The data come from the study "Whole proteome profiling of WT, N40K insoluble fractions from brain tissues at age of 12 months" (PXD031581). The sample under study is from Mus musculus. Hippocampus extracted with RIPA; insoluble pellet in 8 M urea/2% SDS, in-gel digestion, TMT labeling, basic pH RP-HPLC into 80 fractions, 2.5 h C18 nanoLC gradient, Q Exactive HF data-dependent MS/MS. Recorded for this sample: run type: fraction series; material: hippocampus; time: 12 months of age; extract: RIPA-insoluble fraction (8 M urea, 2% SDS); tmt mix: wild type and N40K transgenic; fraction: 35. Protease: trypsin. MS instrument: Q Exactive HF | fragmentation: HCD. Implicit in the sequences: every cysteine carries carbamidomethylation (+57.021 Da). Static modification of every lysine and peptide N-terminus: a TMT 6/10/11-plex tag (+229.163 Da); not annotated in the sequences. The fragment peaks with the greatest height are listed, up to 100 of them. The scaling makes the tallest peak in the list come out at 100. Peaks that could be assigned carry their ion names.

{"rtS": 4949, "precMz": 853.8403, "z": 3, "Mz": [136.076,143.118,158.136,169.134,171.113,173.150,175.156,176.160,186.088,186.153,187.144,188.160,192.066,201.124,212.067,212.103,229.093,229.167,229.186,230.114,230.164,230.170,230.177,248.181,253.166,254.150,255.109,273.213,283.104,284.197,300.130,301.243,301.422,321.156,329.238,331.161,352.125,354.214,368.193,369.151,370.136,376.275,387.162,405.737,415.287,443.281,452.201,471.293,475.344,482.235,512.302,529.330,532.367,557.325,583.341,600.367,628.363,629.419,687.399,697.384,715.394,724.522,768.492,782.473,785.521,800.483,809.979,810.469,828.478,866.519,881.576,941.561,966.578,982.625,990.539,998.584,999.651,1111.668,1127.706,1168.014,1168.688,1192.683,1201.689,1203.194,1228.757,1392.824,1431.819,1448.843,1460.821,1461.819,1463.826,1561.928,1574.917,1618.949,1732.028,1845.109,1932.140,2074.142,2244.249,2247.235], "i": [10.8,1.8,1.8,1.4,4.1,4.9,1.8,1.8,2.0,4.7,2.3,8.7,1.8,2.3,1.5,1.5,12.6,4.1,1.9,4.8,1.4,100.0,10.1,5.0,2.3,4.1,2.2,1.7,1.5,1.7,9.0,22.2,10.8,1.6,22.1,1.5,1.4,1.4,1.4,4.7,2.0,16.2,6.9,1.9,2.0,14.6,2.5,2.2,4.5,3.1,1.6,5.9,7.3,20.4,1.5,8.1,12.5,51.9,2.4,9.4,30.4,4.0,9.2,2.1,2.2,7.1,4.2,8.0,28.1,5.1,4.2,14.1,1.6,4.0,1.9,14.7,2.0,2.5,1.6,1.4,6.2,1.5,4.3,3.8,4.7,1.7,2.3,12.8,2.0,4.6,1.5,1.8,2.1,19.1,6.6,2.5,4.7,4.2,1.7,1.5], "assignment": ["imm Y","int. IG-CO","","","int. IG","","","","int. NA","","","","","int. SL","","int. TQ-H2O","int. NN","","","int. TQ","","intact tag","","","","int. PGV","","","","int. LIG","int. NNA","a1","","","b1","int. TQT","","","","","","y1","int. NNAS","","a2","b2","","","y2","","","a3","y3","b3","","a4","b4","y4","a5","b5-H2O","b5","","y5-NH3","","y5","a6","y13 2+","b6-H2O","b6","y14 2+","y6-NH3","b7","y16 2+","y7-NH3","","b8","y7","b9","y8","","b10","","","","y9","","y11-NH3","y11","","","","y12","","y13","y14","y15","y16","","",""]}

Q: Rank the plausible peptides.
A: VNNASLIGLGYTQTLRPGVK
ID confidence: firm

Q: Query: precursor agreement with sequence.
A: +1.6 ppm, based on a calculated m/z of 853.8389.

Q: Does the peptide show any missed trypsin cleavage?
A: No missed sites.